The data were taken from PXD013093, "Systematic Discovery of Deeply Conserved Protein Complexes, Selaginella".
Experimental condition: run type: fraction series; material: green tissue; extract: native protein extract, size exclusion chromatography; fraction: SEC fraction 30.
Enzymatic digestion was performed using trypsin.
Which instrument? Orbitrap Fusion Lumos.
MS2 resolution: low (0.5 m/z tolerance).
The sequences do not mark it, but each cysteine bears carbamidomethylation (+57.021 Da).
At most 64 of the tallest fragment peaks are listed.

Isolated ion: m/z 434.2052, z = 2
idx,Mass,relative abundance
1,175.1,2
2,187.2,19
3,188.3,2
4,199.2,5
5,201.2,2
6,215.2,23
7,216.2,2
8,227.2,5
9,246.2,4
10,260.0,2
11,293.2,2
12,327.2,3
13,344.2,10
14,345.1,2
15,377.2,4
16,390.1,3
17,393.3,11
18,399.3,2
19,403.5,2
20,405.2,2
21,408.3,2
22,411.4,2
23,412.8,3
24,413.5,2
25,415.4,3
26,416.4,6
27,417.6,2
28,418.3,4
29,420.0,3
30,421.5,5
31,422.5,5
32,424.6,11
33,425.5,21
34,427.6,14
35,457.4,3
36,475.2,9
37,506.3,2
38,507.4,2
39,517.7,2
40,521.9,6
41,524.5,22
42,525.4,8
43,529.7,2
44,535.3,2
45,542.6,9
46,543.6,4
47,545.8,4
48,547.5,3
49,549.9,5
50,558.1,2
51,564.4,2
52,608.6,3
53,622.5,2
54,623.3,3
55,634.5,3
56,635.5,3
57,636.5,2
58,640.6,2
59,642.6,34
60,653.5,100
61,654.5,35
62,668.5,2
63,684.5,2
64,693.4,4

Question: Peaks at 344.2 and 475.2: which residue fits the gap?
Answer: That is a gap of 131.0, so it matches methionine (M) (residue mass 131.0).

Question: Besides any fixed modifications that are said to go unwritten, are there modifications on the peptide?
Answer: No, none.

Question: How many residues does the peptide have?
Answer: Number of residues: 7.

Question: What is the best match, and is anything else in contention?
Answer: DVEMFAR (confidence 98%)

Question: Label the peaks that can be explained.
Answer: [(187.2, "a2"), (215.2, "b2"), (246.2, "y2"), (344.2, "b3"), (393.3, "y3"), (425.5, "precursor-18(2+)"), (475.2, "b4"), (506.3, "y4-18"), (524.5, "y4"), (525.4, "y4 iso1"), (653.5, "y5"), (654.5, "y5 iso1"), (693.4, "b6")]

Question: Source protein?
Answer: Peroxidase (SELMODRAFT_269699, D8T504), residues 88 to 94.

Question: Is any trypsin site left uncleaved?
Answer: Missed cleavages: none.

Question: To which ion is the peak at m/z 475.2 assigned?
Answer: Ion b4 is the peak at m/z 475.2: the first 4 residues (DVEM), charge 1+.